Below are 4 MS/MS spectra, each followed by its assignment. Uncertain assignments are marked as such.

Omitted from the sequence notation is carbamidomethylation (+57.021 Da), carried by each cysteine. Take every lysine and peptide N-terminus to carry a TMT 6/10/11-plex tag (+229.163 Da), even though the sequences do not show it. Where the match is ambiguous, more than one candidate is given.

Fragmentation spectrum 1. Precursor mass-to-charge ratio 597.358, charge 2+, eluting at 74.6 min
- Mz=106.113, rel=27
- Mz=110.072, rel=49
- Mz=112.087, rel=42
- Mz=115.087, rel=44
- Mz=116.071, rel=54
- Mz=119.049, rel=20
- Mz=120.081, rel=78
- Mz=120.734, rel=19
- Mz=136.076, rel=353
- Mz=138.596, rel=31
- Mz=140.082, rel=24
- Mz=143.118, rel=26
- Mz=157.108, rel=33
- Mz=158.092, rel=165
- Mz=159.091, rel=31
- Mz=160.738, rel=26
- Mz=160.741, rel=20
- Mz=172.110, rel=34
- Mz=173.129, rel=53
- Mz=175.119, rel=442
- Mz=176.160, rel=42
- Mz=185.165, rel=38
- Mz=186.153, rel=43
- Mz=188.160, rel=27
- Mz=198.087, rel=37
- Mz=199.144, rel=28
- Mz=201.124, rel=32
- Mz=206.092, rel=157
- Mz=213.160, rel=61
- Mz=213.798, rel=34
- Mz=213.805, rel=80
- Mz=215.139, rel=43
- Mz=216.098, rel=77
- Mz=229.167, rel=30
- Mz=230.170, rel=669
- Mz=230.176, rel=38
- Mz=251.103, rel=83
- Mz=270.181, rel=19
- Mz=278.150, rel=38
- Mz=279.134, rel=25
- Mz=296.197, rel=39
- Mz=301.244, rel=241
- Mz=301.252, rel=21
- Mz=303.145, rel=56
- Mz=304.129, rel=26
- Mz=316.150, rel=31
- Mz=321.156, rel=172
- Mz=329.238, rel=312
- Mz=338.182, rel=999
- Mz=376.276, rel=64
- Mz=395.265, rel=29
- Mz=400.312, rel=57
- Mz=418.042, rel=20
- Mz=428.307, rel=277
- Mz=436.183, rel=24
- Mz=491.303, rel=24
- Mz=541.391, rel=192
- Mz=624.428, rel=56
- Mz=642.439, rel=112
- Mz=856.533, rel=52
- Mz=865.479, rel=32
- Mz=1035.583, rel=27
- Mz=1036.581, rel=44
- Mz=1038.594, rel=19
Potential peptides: {"VVLTVDYR": "99%"}
Calculated monoisotopic mass: 1192.7019 Da
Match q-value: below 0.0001
From protein: NudC domain-containing protein 1 (HSP20, Q9VYT5)
Residues: 98-105
Stretches of unproven order: V5-D6
Peak annotations:
- Mz=106.113, rel=27, ann=?
- Mz=110.072, rel=49, ann=?
- Mz=112.087, rel=42, ann=immonium R-NH3
- Mz=115.087, rel=44, ann=?
- Mz=116.071, rel=54, ann=?
- Mz=119.049, rel=20, ann=?
- Mz=120.081, rel=78, ann=?
- Mz=120.734, rel=19, ann=?
- Mz=136.076, rel=353, ann=immonium Y
- Mz=138.596, rel=31, ann=?
- Mz=140.082, rel=24, ann=?
- Mz=143.118, rel=26, ann=?
- Mz=157.108, rel=33, ann=y1-H2O
- Mz=158.092, rel=165, ann=y1-NH3
- Mz=159.091, rel=31, ann=?
- Mz=160.738, rel=26, ann=?
- Mz=160.741, rel=20, ann=?
- Mz=172.110, rel=34, ann=?
- Mz=173.129, rel=53, ann=internal-TV-CO
- Mz=175.119, rel=442, ann=y1
- Mz=176.160, rel=42, ann=?
- Mz=185.165, rel=38, ann=internal-VL-CO
- Mz=186.153, rel=43, ann=?
- Mz=188.160, rel=27, ann=?
- Mz=198.087, rel=37, ann=?
- Mz=199.144, rel=28, ann=?
- Mz=201.124, rel=32, ann=internal-TV
- Mz=206.092, rel=157, ann=?
- Mz=213.160, rel=61, ann=internal-VL
- Mz=213.798, rel=34, ann=?
- Mz=213.805, rel=80, ann=?
- Mz=215.139, rel=43, ann=internal-LT
- Mz=216.098, rel=77, ann=?
- Mz=229.167, rel=30, ann=?
- Mz=230.170, rel=669, ann=whole tag
- Mz=230.176, rel=38, ann=?
- Mz=251.103, rel=83, ann=?
- Mz=270.181, rel=19, ann=?
- Mz=278.150, rel=38, ann=?
- Mz=279.134, rel=25, ann=?
- Mz=296.197, rel=39, ann=?
- Mz=301.244, rel=241, ann=a1
- Mz=301.252, rel=21, ann=?
- Mz=303.145, rel=56, ann=?
- Mz=304.129, rel=26, ann=?
- Mz=316.150, rel=31, ann=internal-TVD
- Mz=321.156, rel=172, ann=y2-NH3
- Mz=329.238, rel=312, ann=b1
- Mz=338.182, rel=999, ann=y2
- Mz=376.276, rel=64, ann=?
- Mz=395.265, rel=29, ann=?
- Mz=400.312, rel=57, ann=a2
- Mz=418.042, rel=20, ann=?
- Mz=428.307, rel=277, ann=b2
- Mz=436.183, rel=24, ann=y3-NH3
- Mz=491.303, rel=24, ann=?
- Mz=541.391, rel=192, ann=b3
- Mz=624.428, rel=56, ann=b4-H2O
- Mz=642.439, rel=112, ann=b4
- Mz=856.533, rel=52, ann=b6
- Mz=865.479, rel=32, ann=y7
- Mz=1035.583, rel=27, ann=?
- Mz=1036.581, rel=44, ann=?
- Mz=1038.594, rel=19, ann=?

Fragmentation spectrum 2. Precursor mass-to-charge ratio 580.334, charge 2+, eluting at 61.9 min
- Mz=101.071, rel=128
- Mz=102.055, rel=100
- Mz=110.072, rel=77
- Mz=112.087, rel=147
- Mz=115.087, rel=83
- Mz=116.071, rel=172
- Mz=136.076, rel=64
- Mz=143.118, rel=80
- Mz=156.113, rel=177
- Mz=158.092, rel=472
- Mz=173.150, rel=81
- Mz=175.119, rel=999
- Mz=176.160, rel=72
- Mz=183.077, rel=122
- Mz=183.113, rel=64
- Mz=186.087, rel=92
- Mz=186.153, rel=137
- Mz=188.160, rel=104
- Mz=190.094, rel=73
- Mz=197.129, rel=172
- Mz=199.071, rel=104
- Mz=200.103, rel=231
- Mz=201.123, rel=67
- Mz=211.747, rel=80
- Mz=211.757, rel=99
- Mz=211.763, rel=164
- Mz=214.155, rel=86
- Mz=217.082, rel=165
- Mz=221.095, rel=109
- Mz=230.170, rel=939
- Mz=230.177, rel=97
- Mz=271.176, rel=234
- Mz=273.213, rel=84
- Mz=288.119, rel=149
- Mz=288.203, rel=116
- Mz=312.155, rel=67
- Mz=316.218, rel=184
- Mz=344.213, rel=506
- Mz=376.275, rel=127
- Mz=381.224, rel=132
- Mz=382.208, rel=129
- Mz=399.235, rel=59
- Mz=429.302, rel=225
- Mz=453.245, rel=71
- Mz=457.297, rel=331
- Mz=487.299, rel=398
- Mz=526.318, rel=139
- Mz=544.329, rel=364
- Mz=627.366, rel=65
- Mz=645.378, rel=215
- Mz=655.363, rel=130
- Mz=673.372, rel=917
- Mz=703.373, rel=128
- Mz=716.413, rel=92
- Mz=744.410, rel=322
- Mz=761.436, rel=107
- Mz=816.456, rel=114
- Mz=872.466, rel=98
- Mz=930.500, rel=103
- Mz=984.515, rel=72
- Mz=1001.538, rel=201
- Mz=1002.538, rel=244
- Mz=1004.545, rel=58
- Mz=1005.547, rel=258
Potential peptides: {"NISAEQLR": "80%", "NISEAQLR": "20%"}
The order of two neighbouring residues is in doubt.
Peak annotations under the best match:
- Mz=101.071, rel=128, ann=immonium Q
- Mz=102.055, rel=100, ann=immonium E
- Mz=110.072, rel=77, ann=?
- Mz=112.087, rel=147, ann=immonium R-NH3
- Mz=115.087, rel=83, ann=?
- Mz=116.071, rel=172, ann=?
- Mz=136.076, rel=64, ann=?
- Mz=143.118, rel=80, ann=?
- Mz=156.113, rel=177, ann=?
- Mz=158.092, rel=472, ann=y1-NH3
- Mz=173.150, rel=81, ann=?
- Mz=175.119, rel=999, ann=y1
- Mz=176.160, rel=72, ann=?
- Mz=183.077, rel=122, ann=?
- Mz=183.113, rel=64, ann=?
- Mz=186.087, rel=92, ann=?
- Mz=186.153, rel=137, ann=?
- Mz=188.160, rel=104, ann=?
- Mz=190.094, rel=73, ann=?
- Mz=197.129, rel=172, ann=?
- Mz=199.071, rel=104, ann=?
- Mz=200.103, rel=231, ann=?
- Mz=201.123, rel=67, ann=?
- Mz=211.747, rel=80, ann=?
- Mz=211.757, rel=99, ann=?
- Mz=211.763, rel=164, ann=?
- Mz=214.155, rel=86, ann=?
- Mz=217.082, rel=165, ann=?
- Mz=221.095, rel=109, ann=?
- Mz=230.170, rel=939, ann=whole tag
- Mz=230.177, rel=97, ann=?
- Mz=271.176, rel=234, ann=y2-NH3
- Mz=273.213, rel=84, ann=?
- Mz=288.119, rel=149, ann=internal-SAE
- Mz=288.203, rel=116, ann=y2
- Mz=312.155, rel=67, ann=?
- Mz=316.218, rel=184, ann=a1
- Mz=344.213, rel=506, ann=b1
- Mz=376.275, rel=127, ann=?
- Mz=381.224, rel=132, ann=?
- Mz=382.208, rel=129, ann=?
- Mz=399.235, rel=59, ann=y3-NH3
- Mz=429.302, rel=225, ann=a2
- Mz=453.245, rel=71, ann=?
- Mz=457.297, rel=331, ann=b2
- Mz=487.299, rel=398, ann=?
- Mz=526.318, rel=139, ann=b3-H2O
- Mz=544.329, rel=364, ann=b3
- Mz=627.366, rel=65, ann=?
- Mz=645.378, rel=215, ann=?
- Mz=655.363, rel=130, ann=?
- Mz=673.372, rel=917, ann=?
- Mz=703.373, rel=128, ann=y6
- Mz=716.413, rel=92, ann=a5
- Mz=744.410, rel=322, ann=b5
- Mz=761.436, rel=107, ann=?
- Mz=816.456, rel=114, ann=y7
- Mz=872.466, rel=98, ann=b6
- Mz=930.500, rel=103, ann=?
- Mz=984.515, rel=72, ann=?
- Mz=1001.538, rel=201, ann=?
- Mz=1002.538, rel=244, ann=?
- Mz=1004.545, rel=58, ann=?
- Mz=1005.547, rel=258, ann=?

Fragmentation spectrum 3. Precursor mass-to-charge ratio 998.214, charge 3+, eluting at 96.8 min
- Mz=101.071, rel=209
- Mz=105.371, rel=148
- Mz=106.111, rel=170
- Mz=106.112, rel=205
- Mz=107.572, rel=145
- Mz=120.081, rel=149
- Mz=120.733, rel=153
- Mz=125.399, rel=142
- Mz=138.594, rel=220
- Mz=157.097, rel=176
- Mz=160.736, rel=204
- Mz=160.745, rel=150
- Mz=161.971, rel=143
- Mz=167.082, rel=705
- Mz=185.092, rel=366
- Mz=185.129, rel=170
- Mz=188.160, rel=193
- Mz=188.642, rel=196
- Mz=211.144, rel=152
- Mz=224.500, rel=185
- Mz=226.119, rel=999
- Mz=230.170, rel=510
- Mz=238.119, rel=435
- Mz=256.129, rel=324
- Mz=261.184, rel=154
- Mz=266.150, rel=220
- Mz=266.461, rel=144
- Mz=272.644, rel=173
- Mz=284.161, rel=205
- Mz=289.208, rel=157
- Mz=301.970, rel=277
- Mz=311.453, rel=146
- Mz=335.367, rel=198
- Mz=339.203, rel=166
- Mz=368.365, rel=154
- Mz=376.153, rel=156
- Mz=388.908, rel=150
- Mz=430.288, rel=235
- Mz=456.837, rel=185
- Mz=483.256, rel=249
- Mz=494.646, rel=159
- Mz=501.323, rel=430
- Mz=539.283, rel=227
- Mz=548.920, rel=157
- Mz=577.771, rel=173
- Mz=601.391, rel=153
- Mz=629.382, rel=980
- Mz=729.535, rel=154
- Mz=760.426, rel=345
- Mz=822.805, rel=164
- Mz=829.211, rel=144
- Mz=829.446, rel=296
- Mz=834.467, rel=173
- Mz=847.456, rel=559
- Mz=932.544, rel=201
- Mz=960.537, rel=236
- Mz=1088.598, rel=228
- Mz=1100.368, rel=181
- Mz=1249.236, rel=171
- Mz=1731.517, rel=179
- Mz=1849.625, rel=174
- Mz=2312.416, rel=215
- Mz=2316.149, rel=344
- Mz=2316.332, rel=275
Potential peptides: {"SLAQMSLQPSVAQPQIEAIPSALADVV": "90%"}
Calculated monoisotopic mass: 2991.6154 Da
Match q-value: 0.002
From protein: DNA polymerase alpha catalytic subunit (PolA1, P26019)
Residues: 1462-1488
Stretches of unproven order: S1-L2, P9-V27
Peak annotations:
- Mz=101.071, rel=209, ann=immonium Q
- Mz=105.371, rel=148, ann=?
- Mz=106.111, rel=170, ann=?
- Mz=106.112, rel=205, ann=?
- Mz=107.572, rel=145, ann=?
- Mz=120.081, rel=149, ann=?
- Mz=120.733, rel=153, ann=?
- Mz=125.399, rel=142, ann=?
- Mz=138.594, rel=220, ann=?
- Mz=157.097, rel=176, ann=?
- Mz=160.736, rel=204, ann=?
- Mz=160.745, rel=150, ann=?
- Mz=161.971, rel=143, ann=?
- Mz=167.082, rel=705, ann=?
- Mz=185.092, rel=366, ann=?
- Mz=185.129, rel=170, ann=?
- Mz=188.160, rel=193, ann=?
- Mz=188.642, rel=196, ann=?
- Mz=211.144, rel=152, ann=?
- Mz=224.500, rel=185, ann=?
- Mz=226.119, rel=999, ann=?
- Mz=230.170, rel=510, ann=whole tag
- Mz=238.119, rel=435, ann=internal-PSA-H2O
- Mz=256.129, rel=324, ann=internal-PSA
- Mz=261.184, rel=154, ann=?
- Mz=266.150, rel=220, ann=internal-PSV-H2O
- Mz=266.461, rel=144, ann=?
- Mz=272.644, rel=173, ann=?
- Mz=284.161, rel=205, ann=internal-PSV
- Mz=289.208, rel=157, ann=a1
- Mz=301.970, rel=277, ann=?
- Mz=311.453, rel=146, ann=?
- Mz=335.367, rel=198, ann=?
- Mz=339.203, rel=166, ann=internal-LQP
- Mz=368.365, rel=154, ann=?
- Mz=376.153, rel=156, ann=?
- Mz=388.908, rel=150, ann=?
- Mz=430.288, rel=235, ann=b2
- Mz=456.837, rel=185, ann=?
- Mz=483.256, rel=249, ann=internal-PSVAQ
- Mz=494.646, rel=159, ann=?
- Mz=501.323, rel=430, ann=b3
- Mz=539.283, rel=227, ann=internal-PQIEA
- Mz=548.920, rel=157, ann=?
- Mz=577.771, rel=173, ann=?
- Mz=601.391, rel=153, ann=a4
- Mz=629.382, rel=980, ann=b4
- Mz=729.535, rel=154, ann=?
- Mz=760.426, rel=345, ann=b5
- Mz=822.805, rel=164, ann=?
- Mz=829.211, rel=144, ann=?
- Mz=829.446, rel=296, ann=b6-H2O
- Mz=834.467, rel=173, ann=?
- Mz=847.456, rel=559, ann=b6
- Mz=932.544, rel=201, ann=a7
- Mz=960.537, rel=236, ann=b7
- Mz=1088.598, rel=228, ann=b8
- Mz=1100.368, rel=181, ann=?
- Mz=1249.236, rel=171, ann=?
- Mz=1731.517, rel=179, ann=?
- Mz=1849.625, rel=174, ann=?
- Mz=2312.416, rel=215, ann=?
- Mz=2316.149, rel=344, ann=?
- Mz=2316.332, rel=275, ann=?

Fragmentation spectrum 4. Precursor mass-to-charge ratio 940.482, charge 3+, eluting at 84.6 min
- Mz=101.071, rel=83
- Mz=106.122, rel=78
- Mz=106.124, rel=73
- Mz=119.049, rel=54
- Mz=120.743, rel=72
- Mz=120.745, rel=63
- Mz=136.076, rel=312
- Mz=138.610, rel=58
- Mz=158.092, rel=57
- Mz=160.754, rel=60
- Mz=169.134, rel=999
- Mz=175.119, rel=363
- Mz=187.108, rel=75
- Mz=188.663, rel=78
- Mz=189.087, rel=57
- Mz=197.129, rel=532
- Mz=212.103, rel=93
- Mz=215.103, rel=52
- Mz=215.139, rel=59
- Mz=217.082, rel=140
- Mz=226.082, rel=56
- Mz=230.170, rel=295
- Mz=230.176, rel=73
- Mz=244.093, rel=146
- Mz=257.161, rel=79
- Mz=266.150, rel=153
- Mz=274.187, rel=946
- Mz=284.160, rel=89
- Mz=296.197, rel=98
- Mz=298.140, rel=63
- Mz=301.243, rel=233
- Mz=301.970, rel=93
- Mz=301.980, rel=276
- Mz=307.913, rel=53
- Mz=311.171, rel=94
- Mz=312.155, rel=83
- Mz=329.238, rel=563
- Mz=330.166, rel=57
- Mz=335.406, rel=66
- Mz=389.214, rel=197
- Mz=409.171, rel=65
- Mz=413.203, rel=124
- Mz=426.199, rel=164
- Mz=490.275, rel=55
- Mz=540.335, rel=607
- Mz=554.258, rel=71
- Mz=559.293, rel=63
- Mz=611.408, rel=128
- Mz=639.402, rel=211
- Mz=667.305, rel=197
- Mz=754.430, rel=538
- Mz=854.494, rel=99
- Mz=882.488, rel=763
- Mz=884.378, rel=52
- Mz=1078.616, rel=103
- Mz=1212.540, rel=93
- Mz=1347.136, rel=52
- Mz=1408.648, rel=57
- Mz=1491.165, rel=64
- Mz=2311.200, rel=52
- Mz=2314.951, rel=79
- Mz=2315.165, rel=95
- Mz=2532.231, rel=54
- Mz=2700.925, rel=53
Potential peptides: {"VPNVDQPVVYAPVSELTDYDDVR": "99%"}
Calculated monoisotopic mass: 2818.4228 Da
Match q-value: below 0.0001
From protein: Dipeptidase B, isoform A (Dip-B, Q9VFQ9)
Residues: 60-82
Stretches of unproven order: P2-N3, P7-V8, V9-A11, P12-V13, S14-D18, Y19-D20
Peak annotations:
- Mz=101.071, rel=83, ann=immonium Q
- Mz=106.122, rel=78, ann=?
- Mz=106.124, rel=73, ann=?
- Mz=119.049, rel=54, ann=?
- Mz=120.743, rel=72, ann=?
- Mz=120.745, rel=63, ann=?
- Mz=136.076, rel=312, ann=immonium Y
- Mz=138.610, rel=58, ann=?
- Mz=158.092, rel=57, ann=y1-NH3
- Mz=160.754, rel=60, ann=?
- Mz=169.134, rel=999, ann=internal-PV-CO
- Mz=175.119, rel=363, ann=y1
- Mz=187.108, rel=75, ann=internal-VS
- Mz=188.663, rel=78, ann=?
- Mz=189.087, rel=57, ann=internal-SE-CO
- Mz=197.129, rel=532, ann=internal-PV
- Mz=212.103, rel=93, ann=internal-PN
- Mz=215.103, rel=52, ann=internal-VD
- Mz=215.139, rel=59, ann=internal-LT
- Mz=217.082, rel=140, ann=internal-SE
- Mz=226.082, rel=56, ann=?
- Mz=230.170, rel=295, ann=whole tag
- Mz=230.176, rel=73, ann=?
- Mz=244.093, rel=146, ann=internal-DQ
- Mz=257.161, rel=79, ann=y2-NH3
- Mz=266.150, rel=153, ann=internal-PVS-H2O
- Mz=274.187, rel=946, ann=y2
- Mz=284.160, rel=89, ann=internal-PVS
- Mz=296.197, rel=98, ann=internal-PVV
- Mz=298.140, rel=63, ann=?
- Mz=301.243, rel=233, ann=a1
- Mz=301.970, rel=93, ann=?
- Mz=301.980, rel=276, ann=?
- Mz=307.913, rel=53, ann=?
- Mz=311.171, rel=94, ann=internal-PNV
- Mz=312.155, rel=83, ann=internal-SEL-H2O
- Mz=329.238, rel=563, ann=b1
- Mz=330.166, rel=57, ann=internal-SEL
- Mz=335.406, rel=66, ann=?
- Mz=389.214, rel=197, ann=y3
- Mz=409.171, rel=65, ann=?
- Mz=413.203, rel=124, ann=internal-PVSE
- Mz=426.199, rel=164, ann=internal-PNVD
- Mz=490.275, rel=55, ann=?
- Mz=540.335, rel=607, ann=b3
- Mz=554.258, rel=71, ann=internal-PNVDQ
- Mz=559.293, rel=63, ann=?
- Mz=611.408, rel=128, ann=a4
- Mz=639.402, rel=211, ann=b4
- Mz=667.305, rel=197, ann=y5
- Mz=754.430, rel=538, ann=b5
- Mz=854.494, rel=99, ann=a6
- Mz=882.488, rel=763, ann=b6
- Mz=884.378, rel=52, ann=?
- Mz=1078.616, rel=103, ann=b8
- Mz=1212.540, rel=93, ann=y10
- Mz=1347.136, rel=52, ann=?
- Mz=1408.648, rel=57, ann=y12
- Mz=1491.165, rel=64, ann=?
- Mz=2311.200, rel=52, ann=?
- Mz=2314.951, rel=79, ann=?
- Mz=2315.165, rel=95, ann=?
- Mz=2532.231, rel=54, ann=?
- Mz=2700.925, rel=53, ann=?

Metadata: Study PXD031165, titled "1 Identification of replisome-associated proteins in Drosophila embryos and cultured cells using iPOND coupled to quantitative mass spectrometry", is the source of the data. The sample was taken from Drosophila melanogaster. Sample details: material: whole embryos; time: 3-5 h after egg laying (post-MZT); extract: iPOND streptavidin pull-down of EdU-labelled nascent chromatin; multiplexed conditions: EdU pulse and thymidine chase replicates. Proteolysis: trypsin. The peptide ions were fragmented by HCD.